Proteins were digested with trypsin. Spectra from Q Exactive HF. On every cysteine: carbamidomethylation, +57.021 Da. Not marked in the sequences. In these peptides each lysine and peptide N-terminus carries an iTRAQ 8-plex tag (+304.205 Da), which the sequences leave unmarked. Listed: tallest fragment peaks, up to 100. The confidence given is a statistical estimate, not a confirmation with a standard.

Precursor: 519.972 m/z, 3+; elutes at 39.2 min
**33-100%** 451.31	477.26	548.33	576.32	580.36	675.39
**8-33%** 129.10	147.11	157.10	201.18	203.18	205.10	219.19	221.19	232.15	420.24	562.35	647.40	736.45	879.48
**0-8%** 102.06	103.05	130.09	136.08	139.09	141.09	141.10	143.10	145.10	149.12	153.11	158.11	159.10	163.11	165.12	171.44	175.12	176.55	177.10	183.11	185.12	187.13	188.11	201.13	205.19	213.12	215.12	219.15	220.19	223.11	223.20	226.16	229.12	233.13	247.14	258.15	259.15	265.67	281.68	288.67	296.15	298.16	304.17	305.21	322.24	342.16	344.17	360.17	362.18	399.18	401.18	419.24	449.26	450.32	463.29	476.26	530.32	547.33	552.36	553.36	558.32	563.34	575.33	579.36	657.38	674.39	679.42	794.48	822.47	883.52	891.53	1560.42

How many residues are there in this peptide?
9 residues in total.

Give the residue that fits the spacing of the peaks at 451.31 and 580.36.
The observed gap, 129.05, agrees with the residue mass of glutamate (E), 129.04.

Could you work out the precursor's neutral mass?
By the relation M = (m/z − 1.00728) × 3, M is 1556.894 Da.

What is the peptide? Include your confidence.
DGVVFGVEK
Reliability: secure
Also possible: none

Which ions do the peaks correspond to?
102.06 → Imm-E
129.10 → int GV-CO
157.10 → int GV
177.10 → int FG-CO
205.10 → int FG
226.16 → y1++
247.14 → int VF
281.68 → y2-H2O++
304.17 → int VFG
305.21 → tag ion
420.24 → b1
449.26 → a2
451.31 → y1
477.26 → b2
548.33 → a3
558.32 → b3-H2O
562.35 → y2-H2O
563.34 → y2-NH3
576.32 → b3
580.36 → y2
647.40 → a4
657.38 → b4-H2O
675.39 → b4
679.42 → y3
736.45 → y4
822.47 → b5
879.48 → b6
883.52 → y5

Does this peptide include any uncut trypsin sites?
No.

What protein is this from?
Proteasome subunit alpha type (PSMA3, A0A452EWR7), residues 44 to 52.